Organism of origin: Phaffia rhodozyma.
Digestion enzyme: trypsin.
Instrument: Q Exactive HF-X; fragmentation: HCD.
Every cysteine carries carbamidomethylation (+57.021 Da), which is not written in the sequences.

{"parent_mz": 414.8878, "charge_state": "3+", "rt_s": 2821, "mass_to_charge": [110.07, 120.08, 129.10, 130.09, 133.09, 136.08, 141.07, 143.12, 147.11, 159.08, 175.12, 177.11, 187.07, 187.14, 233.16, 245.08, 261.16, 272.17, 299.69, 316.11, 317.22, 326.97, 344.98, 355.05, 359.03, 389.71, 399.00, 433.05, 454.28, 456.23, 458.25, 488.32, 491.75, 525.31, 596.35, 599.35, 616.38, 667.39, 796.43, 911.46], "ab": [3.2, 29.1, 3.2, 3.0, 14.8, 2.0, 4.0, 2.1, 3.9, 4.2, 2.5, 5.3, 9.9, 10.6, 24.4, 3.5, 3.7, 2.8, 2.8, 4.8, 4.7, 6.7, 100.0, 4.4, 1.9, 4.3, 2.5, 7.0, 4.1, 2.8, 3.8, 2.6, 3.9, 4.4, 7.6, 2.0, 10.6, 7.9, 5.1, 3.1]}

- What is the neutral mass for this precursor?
  From (m/z − 1.00728) × 3 we get 1241.642 Da.

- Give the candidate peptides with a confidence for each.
  1. FIADEAAAHGLK, 99%

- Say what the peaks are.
  Imm-H	110.07
Imm-F	120.08
y1-H2O	129.10
y1-NH3	130.09
y1	147.11
a2	233.16
b2	261.16
int. ADE	316.11
y3	317.22
y8-H2O++	389.71
y4	454.28
y9++	456.23
y10++	491.75
y5	525.31
y6	596.35
y7	667.39
y8	796.43
y9	911.46

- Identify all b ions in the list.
  b2.

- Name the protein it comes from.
  Aconitate hydratase, mitochondrial (A0A0F7SWH2), residues 397 to 408.

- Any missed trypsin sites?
  No, none.